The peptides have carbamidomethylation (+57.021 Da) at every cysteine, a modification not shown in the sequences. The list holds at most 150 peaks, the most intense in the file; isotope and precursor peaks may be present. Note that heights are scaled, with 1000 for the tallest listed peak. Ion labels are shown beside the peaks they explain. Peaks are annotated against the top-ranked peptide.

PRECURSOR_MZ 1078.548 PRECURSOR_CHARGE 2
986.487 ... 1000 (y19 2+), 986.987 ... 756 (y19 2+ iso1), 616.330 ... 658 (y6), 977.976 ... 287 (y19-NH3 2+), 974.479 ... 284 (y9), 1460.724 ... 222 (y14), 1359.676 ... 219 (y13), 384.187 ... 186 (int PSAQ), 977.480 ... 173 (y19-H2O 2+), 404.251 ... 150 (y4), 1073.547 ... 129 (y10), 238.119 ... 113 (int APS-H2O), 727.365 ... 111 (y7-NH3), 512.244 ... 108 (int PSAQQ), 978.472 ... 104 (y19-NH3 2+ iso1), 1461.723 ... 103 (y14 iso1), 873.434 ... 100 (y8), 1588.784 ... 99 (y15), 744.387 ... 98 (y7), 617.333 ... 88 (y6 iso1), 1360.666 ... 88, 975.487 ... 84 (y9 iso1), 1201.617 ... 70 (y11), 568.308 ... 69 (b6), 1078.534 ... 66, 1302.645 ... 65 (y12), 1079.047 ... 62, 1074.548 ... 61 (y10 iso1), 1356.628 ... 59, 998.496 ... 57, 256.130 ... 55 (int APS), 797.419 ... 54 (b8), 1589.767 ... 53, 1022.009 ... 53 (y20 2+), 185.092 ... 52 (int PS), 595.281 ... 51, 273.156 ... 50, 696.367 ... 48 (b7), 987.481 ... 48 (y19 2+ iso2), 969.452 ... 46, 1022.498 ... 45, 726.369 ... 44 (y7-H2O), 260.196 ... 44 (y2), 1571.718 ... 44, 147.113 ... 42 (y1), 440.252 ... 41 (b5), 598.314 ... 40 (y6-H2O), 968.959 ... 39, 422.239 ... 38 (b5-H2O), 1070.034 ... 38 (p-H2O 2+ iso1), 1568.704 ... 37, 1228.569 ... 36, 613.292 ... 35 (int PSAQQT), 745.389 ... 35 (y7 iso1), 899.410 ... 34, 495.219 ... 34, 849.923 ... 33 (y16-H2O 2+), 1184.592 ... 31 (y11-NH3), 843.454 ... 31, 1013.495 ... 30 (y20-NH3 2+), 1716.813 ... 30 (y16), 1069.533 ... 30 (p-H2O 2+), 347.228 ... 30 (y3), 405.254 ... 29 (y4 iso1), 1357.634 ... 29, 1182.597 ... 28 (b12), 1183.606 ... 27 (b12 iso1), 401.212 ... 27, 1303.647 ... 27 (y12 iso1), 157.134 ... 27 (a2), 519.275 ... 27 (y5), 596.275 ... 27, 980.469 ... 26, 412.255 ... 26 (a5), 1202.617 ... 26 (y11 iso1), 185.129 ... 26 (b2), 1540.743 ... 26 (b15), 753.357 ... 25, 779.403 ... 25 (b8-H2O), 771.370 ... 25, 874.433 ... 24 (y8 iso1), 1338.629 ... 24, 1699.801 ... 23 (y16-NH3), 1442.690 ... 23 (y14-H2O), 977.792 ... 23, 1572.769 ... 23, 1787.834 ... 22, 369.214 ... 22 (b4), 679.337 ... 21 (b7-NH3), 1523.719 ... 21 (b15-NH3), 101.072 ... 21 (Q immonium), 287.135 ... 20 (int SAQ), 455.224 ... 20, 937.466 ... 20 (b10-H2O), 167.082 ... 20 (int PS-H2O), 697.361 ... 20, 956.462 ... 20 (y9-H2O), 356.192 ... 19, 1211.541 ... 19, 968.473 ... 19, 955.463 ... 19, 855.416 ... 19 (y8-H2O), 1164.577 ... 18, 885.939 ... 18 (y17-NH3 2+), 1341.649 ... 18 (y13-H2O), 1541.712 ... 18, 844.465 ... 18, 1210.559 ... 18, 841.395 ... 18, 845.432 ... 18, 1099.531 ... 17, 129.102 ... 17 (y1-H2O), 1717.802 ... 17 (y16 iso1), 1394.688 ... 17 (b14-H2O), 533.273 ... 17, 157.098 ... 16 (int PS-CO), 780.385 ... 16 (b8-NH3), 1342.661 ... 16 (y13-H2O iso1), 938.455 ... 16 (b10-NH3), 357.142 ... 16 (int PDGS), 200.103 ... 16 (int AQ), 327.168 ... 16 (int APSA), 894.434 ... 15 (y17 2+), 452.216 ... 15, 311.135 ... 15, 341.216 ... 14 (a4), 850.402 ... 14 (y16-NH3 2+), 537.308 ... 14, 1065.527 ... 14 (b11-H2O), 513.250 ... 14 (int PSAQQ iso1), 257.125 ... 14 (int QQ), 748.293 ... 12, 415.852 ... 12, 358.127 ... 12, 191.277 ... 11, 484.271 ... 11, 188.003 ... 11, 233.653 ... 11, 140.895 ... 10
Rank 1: LAPSAQQTGTQVTEQPDGSLK
Confidence: very strong, 99%
Elemental formula: C90H150N26O35
Calculated monoisotopic mass: 2155.0757 Da
Share of listed intensity explained: 83%
Cleavages seen: 19 of 20
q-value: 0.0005
Protein: YMGG-like Gly-zipper family protein (C7S16_2540, A0AAW9CZ08)
Taxon: Burkholderia thailandensis
Observed mass: 2155.081 Da

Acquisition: Organisms in this study: Homo sapiens and Burkholderia thailandensis. The study applies BONCAT labelling (azidonorleucine incorporated through an engineered methionyl-tRNA synthetase, then biotin click chemistry and streptavidin enrichment) to Burkholderia thailandensis. It profiles the bacterial proteome during infection of A549 human lung epithelial cells and compares it with bacterial monoculture in LB. Input lysates and enriched eluates were analysed, with three biological replicates per condition for the quantitative comparison. Digestion of the proteins employed trypsin. Instrument for these spectra: Q Exactive.